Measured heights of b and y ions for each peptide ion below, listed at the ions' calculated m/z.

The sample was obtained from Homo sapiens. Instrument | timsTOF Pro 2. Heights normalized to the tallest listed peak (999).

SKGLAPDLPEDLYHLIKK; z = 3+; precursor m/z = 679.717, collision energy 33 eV
* 273.16 = 740 = b3
* 275.21 = 419 = y2
* 319.72 = 617 = y5^2
* 388.29 = 247 = y3
* 401.25 = 604 = y6^2
* 457.28 = 136 = b5
* 457.79 = 691 = y7^2
* 501.38 = 999 = y4
* 515.31 = 481 = y8^2
* 579.83 = 123 = y9^2
* 618.83 = 358 = b12^2
* 628.36 = 469 = y10^2
* 638.43 = 530 = y5
* 669.36 = 308 = b7
* 684.90 = 913 = y11^2
* 700.36 = 506 = b13^2
* 768.89 = 296 = b14^2
* 782.44 = 604 = b8
* 790.94 = 444 = y13^2
* 801.50 = 160 = y6
* 825.43 = 579 = b15^2
* 826.46 = 136 = y14^2
* 883.00 = 259 = y15^2
* 911.51 = 259 = y16^2
* 914.58 = 296 = y7
* 946.02 = 358 = b17^2
* 1029.61 = 123 = y8
* 1158.65 = 345 = y9
* 1255.70 = 839 = y10
* 1368.79 = 136 = y11

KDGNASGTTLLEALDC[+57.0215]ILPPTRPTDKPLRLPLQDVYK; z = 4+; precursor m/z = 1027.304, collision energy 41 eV
* 310.18 = 577 = y2
* 409.24 = 95 = y3
* 415.19 = 95 = b4
* 486.23 = 198 = b5
* 529.78 = 370 = b11^2
* 573.26 = 284 = b6
* 594.30 = 258 = b12^2
* 630.28 = 103 = b7
* 652.33 = 241 = y5
* 671.40 = 224 = y11^2
* 731.33 = 319 = b8
* 735.45 = 999 = y12^2
* 880.43 = 233 = b17^2
* 892.01 = 456 = y15^2
* 936.97 = 241 = b18^2
* 945.46 = 198 = b10
* 975.55 = 370 = y8
* 1058.55 = 95 = b11
* 1117.64 = 353 = y19^2
* 1174.18 = 413 = y20^2
* 1187.59 = 293 = b12
* 1230.72 = 95 = y21^2
* 1310.74 = 422 = y22^2
* 1319.16 = 921 = b25^2
* 1368.25 = 568 = y23^2
* 1424.79 = 207 = y24^2
* 1460.31 = 215 = y25^2
* 1469.88 = 224 = y12
* 1486.74 = 172 = b15
* 1524.83 = 284 = y26^2

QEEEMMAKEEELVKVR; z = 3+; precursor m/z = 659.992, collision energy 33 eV
* 251.18 = 196 = y4^2
* 258.11 = 57 = b2
* 274.19 = 290 = y2
* 387.15 = 167 = b3
* 402.28 = 828 = y3
* 436.76 = 98 = y7^2
* 501.28 = 122 = y8^2
* 501.35 = 999 = y4
* 516.19 = 110 = b4
* 565.33 = 334 = y9^2
* 600.85 = 595 = y10^2
* 614.43 = 404 = y5
* 647.23 = 106 = b5
* 666.37 = 575 = y11^2
* 731.89 = 339 = y12^2
* 743.48 = 473 = y6
* 796.41 = 269 = y13^2
* 849.31 = 171 = b7
* 860.93 = 236 = y14^2
* 872.52 = 640 = y7
* 925.46 = 151 = y15^2
* 1001.56 = 493 = y8
* 1129.66 = 322 = y9
* 1200.69 = 135 = y10
* 1331.74 = 49 = y11